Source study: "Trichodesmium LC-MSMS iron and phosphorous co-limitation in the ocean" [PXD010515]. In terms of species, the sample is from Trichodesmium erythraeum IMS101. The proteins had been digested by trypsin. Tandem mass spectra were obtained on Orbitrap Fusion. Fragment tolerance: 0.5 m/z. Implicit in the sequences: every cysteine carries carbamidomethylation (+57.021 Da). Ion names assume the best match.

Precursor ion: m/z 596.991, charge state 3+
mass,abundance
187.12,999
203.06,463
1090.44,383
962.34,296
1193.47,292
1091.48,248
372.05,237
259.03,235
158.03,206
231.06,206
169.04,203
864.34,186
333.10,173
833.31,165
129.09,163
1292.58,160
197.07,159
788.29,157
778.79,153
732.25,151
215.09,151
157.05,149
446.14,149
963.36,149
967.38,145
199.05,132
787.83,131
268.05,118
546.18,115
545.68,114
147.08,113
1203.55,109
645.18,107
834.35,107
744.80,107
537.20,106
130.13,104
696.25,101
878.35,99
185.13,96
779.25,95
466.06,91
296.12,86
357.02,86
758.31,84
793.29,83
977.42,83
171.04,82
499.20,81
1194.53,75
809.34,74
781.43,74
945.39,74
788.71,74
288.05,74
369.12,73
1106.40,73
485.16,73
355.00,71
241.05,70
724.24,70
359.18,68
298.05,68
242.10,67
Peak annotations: y1 = 147.08, y3 = 333.10, y4 = 446.14, y5^2+ = 288.05, y6 = 645.18, y7 = 732.25, y8 = 833.31, y9 = 962.34, y10 = 1090.44, y10^2+ = 546.18, y11 = 1203.55, y14^2+ = 788.29, b2 = 215.09, y1-18 = 129.09, y2-17 = 259.03, y9-17 = 945.39, y14-18^2+ = 778.79, b2-18 = 197.07, b7-18 = 809.34, a2 = 187.12, y8 13C = 834.35, y9 13C = 963.36, y10 13C = 1091.48
Suggested sequence: TIEELIKETSAQLGEK
Confidence: near certain
Modified residues: none; Formula: C77H133N19O29; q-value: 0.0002; Protein's organism: Trichodesmium erythraeum